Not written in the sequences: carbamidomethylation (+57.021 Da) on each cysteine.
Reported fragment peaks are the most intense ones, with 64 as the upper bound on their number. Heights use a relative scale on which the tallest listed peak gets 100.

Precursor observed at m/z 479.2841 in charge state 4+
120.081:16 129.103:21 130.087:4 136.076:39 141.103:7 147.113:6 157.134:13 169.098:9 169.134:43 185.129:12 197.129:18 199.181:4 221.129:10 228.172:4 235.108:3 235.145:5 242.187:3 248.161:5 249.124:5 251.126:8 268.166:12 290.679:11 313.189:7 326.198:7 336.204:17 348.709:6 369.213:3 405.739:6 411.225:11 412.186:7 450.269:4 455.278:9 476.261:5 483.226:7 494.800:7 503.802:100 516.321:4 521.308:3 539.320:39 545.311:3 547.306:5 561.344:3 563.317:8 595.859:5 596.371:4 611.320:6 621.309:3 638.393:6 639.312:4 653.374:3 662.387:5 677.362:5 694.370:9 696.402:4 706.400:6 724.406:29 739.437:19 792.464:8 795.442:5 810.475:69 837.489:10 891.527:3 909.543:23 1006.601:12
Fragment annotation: 147.113 = y1 +K, 248.161 = y2 +T, 411.225 = y3 +Y, 539.320 = y4 +K, 638.393 = y5 +V, 739.437 = y6 +T, 810.475 = y7 +A, 405.739 = y7++, 909.543 = y8 +V, 455.278 = y8++, 1006.601 = y9 +P, 503.802 = y9++, 336.204 = y9+++, 595.859 = y11++ +LA, 242.187 = b2 +IK, 653.374 = b5 +TFY, 724.406 = b6 +A, 837.489 = b7 +L, 129.103 = y1-H2O, 130.087 = y1-NH3, 521.308 = y4-H2O, 792.464 = y7-H2O, 891.527 = y8-H2O, 494.800 = y9-H2O++, 706.400 = b6-H2O, 141.103 = AP-CO internal, 157.134 = AL-CO internal, 169.098 = AP internal, 169.134 = PV-CO internal, 185.129 = AL internal, 197.129 = PV internal, 221.129 = TF-CO internal, 228.172 = VK internal, 235.108 = YA internal, 249.124 = TF internal, 268.166 = APV internal, 369.213 = PVAT internal, 412.186 = TFY internal, 483.226 = TFYA internal, 120.081 = imm(F), 136.076 = imm(Y)
Proposed peptide: IKTFYALAPVATVKYTK
Certainty: 0.99
PTMs: none | Chemical formula: C93H148N20O23 | Precursor error: +2.4 ppm | Protein match: Gastric triacylglycerol lipase (LIPF, P07098) | Location: 192-208 | Taxon: Homo sapiens | Observed mass: 1913.107 Da | Order taken from the database: I1-K2, T3-Y5

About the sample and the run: Organism(s): Homo sapiens. Digestion enzyme: trypsin. The spectra were recorded with HCD fragmentation.